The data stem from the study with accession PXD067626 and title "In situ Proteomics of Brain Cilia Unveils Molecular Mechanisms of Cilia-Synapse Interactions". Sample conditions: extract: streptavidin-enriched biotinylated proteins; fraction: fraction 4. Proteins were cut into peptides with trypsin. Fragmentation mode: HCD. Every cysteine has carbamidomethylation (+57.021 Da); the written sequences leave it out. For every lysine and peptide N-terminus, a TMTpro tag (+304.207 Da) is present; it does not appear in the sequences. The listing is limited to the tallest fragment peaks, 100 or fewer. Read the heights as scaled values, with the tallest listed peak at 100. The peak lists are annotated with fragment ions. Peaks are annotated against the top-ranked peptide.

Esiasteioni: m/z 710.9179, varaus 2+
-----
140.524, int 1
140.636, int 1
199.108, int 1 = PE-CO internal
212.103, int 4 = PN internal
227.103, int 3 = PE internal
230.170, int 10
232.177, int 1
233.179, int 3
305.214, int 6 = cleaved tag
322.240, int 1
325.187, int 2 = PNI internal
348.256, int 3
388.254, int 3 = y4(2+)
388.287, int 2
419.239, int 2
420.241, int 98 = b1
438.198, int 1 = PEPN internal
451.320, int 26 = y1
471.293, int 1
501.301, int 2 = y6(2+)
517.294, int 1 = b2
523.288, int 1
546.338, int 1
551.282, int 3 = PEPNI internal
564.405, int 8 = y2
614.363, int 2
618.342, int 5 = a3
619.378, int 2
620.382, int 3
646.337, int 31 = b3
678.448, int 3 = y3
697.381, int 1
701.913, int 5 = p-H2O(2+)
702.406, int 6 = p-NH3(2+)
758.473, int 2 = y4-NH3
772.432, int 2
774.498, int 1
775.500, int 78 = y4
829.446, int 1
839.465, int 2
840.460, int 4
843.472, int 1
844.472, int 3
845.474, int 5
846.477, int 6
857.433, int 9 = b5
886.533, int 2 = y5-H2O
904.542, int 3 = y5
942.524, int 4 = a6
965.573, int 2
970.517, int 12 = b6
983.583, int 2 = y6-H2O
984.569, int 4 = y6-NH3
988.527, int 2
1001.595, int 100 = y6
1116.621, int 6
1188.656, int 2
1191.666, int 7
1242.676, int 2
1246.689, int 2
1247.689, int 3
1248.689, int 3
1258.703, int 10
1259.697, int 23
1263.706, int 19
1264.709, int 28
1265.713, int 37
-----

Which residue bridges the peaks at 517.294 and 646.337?
The two peaks differ by 129.043; this matches glutamate (E), residue mass 129.043.

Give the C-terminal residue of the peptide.
K, that is, lysine.

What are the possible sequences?
DPEPNIK (99%)